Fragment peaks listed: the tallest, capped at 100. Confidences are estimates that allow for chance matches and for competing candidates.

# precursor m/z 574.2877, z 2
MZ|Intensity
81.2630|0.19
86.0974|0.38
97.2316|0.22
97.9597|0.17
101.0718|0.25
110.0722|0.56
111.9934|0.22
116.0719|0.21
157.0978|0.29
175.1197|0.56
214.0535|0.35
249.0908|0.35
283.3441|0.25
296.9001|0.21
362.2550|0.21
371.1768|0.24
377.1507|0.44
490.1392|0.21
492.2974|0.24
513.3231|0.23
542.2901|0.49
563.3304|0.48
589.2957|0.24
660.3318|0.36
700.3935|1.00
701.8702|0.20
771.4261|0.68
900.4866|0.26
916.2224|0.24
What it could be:
1. TM(ox)QAHAAVFR - 99%
Chemical formula: C49H78N16O14S | Monoisotopic mass: 1146.5604 Da | Matched intensity: 52% | Backbone bonds with an ion: 6 of 9 | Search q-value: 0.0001 | Precursor neutral mass: 1146.561 Da | Order not fixed by the main ion series: T1-M2, A7-F9
Marked peaks:
* 101.0718 = immonium Q
* 110.0722 = immonium H
* 175.1197 = y1
* 249.0908 = b2
* 377.1507 = b3
* 492.2974 = y4
* 542.2901 = p-CH4SO(2+)
* 563.3304 = y5
* 700.3935 = y6
* 771.4261 = y7

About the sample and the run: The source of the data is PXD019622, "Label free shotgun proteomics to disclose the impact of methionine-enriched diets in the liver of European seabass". Biological source: Dicentrarchus labrax. The sample: material: liver; time: 85 days of feeding. Protease used: trypsin. Which instrument? Q Exactive.